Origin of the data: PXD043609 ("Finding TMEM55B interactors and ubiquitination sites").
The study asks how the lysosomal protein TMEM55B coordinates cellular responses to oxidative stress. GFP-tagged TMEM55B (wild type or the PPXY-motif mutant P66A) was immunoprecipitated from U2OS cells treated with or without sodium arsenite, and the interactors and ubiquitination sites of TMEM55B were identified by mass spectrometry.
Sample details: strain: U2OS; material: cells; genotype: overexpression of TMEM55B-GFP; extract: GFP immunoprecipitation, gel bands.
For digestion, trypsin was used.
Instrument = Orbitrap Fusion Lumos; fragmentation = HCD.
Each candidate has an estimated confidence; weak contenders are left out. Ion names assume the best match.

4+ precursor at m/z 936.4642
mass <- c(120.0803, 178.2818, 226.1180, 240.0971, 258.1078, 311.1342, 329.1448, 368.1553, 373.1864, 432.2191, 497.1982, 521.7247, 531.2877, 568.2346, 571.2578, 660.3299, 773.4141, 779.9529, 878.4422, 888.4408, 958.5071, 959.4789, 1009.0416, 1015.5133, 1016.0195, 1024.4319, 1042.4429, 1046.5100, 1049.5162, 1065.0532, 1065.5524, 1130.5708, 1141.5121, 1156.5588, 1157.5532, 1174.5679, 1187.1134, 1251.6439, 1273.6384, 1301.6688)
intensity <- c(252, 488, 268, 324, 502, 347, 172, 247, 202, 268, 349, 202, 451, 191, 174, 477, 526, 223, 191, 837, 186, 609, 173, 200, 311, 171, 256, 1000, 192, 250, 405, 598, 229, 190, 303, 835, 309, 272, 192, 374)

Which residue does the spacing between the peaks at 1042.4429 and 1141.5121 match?
Observed difference: 99.0692. Matching residue: valine (V). Residue mass: 99.0684.

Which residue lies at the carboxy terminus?
Arginine, R.

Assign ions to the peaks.
120.0803 (immonium F), 226.1180 (internal PQ), 240.0971 (b2-H2O), 258.1078 (b2), 311.1342 (b3-H2O), 329.1448 (b3), 368.1553 (b4-H2O), 373.1864 (internal PQF), 432.2191 (y3), 497.1982 (b5-H2O), 531.2877 (y4), 568.2346 (b6-H2O), 660.3299 (y5), 773.4141 (y6), 888.4408 (y7), 959.4789 (y8), 1015.5133 (y17²⁺), 1016.0195 (y17²⁺+i), 1024.4319 (b11-H2O), 1042.4429 (b11), 1046.5100 (y9), 1049.5162 (b20²⁺), 1065.0532 (y18²⁺), 1065.5524 (y18²⁺+i), 1130.5708 (y19²⁺), 1141.5121 (b12), 1156.5588 (y10-H2O), 1174.5679 (y10), 1187.1134 (y20²⁺), 1273.6384 (y11), 1301.6688 (y22²⁺)

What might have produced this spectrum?
EQAGEAEGAQAVTQLMVDRLPQFVQSADLEVQER - 0.99

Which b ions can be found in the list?
b2, b3, b11, b12 and b20.

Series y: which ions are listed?
y3, y4, y5, y6, y7, y8, y9, y10, y11, y17, y18, y19, y20 and y22.

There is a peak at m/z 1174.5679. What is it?
The peak at m/z 1174.5679 is assigned to y10, which represents the last 10 residues (QSADLEVQER), charge 1+.